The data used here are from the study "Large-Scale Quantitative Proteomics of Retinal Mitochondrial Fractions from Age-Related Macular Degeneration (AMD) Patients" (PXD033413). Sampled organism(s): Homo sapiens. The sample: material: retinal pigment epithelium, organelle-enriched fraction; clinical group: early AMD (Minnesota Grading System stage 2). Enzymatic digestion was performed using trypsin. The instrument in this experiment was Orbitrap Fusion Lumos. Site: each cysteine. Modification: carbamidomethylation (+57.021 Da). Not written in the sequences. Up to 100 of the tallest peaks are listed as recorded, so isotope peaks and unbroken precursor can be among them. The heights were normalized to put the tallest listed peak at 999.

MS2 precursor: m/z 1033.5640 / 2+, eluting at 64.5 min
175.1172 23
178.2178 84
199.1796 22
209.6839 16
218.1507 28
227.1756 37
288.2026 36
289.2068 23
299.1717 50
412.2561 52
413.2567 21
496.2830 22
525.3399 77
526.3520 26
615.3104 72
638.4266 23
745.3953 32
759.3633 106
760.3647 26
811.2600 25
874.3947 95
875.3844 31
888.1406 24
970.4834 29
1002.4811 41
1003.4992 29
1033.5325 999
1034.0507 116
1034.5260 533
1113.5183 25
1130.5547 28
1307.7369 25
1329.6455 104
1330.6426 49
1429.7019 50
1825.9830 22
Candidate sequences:
1. IILNALVAQQKN[Deamidated]GSPAGGDAK 99%
Modifications: deamidation on N12
Elemental formula: C89H152N26O30
Bonds covered: 10 of 20
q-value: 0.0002
Protein: Acyl-CoA:lysophosphatidylglycerol acyltransferase 1 (LPGAT1, Q92604)
Residues: 220-240
Organism: Homo sapiens
Observed mass: 2065.113 Da
Residues whose order the peaks leave open: L3-A5, A8-Q9, G13-S14, P15-D19, A20-K21
Fragment annotation: 759.3633 = y9, 1329.6455 = y14, 874.3947 = y10, 525.3399 = b5, 615.3104 = y7, 412.2561 = int. ILNA, 299.1717 = int. LNA, 1330.6426 = y14 iso1, 1002.4811 = y11, 227.1756 = b2, 1130.5547 = y12, 218.1507 = y2, 760.3647 = y9 iso1, 1113.5183 = y12-17, 638.4266 = b6, 199.1796 = a2, 413.2567 = int. ILNA iso1